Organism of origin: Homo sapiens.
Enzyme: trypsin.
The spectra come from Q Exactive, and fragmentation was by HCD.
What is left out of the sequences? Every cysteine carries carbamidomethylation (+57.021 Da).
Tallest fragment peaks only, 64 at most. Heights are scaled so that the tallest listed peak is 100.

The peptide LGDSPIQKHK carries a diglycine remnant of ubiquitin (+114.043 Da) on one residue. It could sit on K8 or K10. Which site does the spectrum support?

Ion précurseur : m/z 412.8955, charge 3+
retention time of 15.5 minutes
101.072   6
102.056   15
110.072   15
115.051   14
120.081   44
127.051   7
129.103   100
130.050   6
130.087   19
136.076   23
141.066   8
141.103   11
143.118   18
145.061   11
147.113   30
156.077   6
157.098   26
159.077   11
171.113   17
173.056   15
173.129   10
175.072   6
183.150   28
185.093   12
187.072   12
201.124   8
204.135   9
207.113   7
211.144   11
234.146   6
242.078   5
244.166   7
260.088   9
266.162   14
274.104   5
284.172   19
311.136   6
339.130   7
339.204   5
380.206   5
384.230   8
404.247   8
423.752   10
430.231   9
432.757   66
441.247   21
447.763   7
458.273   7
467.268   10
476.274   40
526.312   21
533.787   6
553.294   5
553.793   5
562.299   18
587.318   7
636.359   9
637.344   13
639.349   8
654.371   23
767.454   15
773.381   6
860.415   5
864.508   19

It is on K8, making the peptide LGDSPIQK[+114.0429]HK. Localization to K8 is in line with y1 at 147.113 and y2 at 284.172; localization to K10 is not.

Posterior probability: 0.99
Ion assignments: y1 = 147.11 | y2 = 284.17 | y3 = 526.31 | y4 = 654.37 | y5 = 767.45 | y5 2+ = 384.23 | y6 = 864.51 | y6 2+ = 432.76 | y7 2+ = 476.27 | y8 2+ = 533.79 | y9 2+ = 562.30 | b2 = 171.11 | y1-H2O = 129.10 | y1-NH3 = 130.09 | y2-H2O = 266.16 | y4-H2O = 636.36 | y4-NH3 = 637.34 | y7-H2O 2+ = 467.27 | y9-H2O 2+ = 553.29 | a2 = 143.12 | internal-GDS-H2O = 242.08 | internal-GDS = 260.09 | internal-PIQ = 339.20 | immonium Q = 101.07 | immonium H = 110.07 | y9-H2O 2+ M+1 = 553.79